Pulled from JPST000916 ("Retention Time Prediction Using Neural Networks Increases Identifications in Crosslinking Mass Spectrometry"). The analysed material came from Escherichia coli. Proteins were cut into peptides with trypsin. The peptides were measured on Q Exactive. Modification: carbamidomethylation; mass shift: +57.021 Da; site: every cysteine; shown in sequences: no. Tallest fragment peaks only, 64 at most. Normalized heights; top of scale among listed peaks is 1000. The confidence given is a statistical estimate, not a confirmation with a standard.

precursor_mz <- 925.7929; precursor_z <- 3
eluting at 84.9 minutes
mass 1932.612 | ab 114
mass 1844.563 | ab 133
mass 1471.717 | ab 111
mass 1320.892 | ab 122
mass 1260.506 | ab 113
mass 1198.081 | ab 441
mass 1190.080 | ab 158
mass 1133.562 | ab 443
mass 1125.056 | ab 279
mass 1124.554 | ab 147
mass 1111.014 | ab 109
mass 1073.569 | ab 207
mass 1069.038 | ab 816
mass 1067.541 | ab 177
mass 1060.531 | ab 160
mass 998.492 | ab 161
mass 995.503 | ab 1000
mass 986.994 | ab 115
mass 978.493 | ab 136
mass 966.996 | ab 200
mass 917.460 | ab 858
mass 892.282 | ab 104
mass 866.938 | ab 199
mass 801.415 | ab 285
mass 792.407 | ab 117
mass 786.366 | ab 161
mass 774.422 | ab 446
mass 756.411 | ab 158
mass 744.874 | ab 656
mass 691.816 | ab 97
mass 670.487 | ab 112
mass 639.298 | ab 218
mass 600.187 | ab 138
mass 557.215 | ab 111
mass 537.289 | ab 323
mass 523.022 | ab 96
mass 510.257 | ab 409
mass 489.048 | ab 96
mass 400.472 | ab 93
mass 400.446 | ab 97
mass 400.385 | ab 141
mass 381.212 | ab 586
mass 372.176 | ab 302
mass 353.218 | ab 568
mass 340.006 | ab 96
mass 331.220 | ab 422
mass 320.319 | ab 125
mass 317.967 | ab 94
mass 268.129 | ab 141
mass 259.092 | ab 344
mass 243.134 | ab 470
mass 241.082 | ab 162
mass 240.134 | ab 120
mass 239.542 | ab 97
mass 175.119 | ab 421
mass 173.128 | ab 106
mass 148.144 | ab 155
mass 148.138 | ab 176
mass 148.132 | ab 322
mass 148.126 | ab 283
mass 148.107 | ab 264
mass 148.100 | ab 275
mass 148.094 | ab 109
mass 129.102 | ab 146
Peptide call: (-17.03)-QGVLEEFGVTMIGATADAIDKAEDRR (prob. 99%)
Mods: cyclisation to pyroglutamate on the N-terminus
Formula: C118H191N33O42S
Theoretical neutral mass: 2774.3545 Da
Source protein: Carbamoyl phosphate synthase large chain (carB, P63737)
Location: 105-130
Neutral mass: 2774.357 Da
Fragment annotation:
- 175.119: y1
- 240.134: a3
- 241.082: internal-EE-H2O
- 243.134: internal-LE
- 259.092: internal-EE
- 268.129: b3
- 331.220: y2
- 353.218: a4
- 372.176: internal-LEE
- 381.212: b4
- 510.257: b5
- 537.289: y9^2
- 639.298: b6
- 744.874: y14^2
- 756.411: y6-H2O
- 774.422: y6
- 786.366: b7
- 792.407: y15-H2O^2
- 801.415: y15^2
- 866.938: y16^2
- 917.460: y17^2
- 966.996: y18^2
- 986.994: y19-NH3^2
- 995.503: y19^2
- 1060.531: y20-NH3^2
- 1069.038: y20^2
- 1073.569: y9
- 1124.554: y21-H2O^2
- 1125.056: y21-NH3^2
- 1133.562: y21^2
- 1198.081: y22^2
- 1471.717: y14-NH3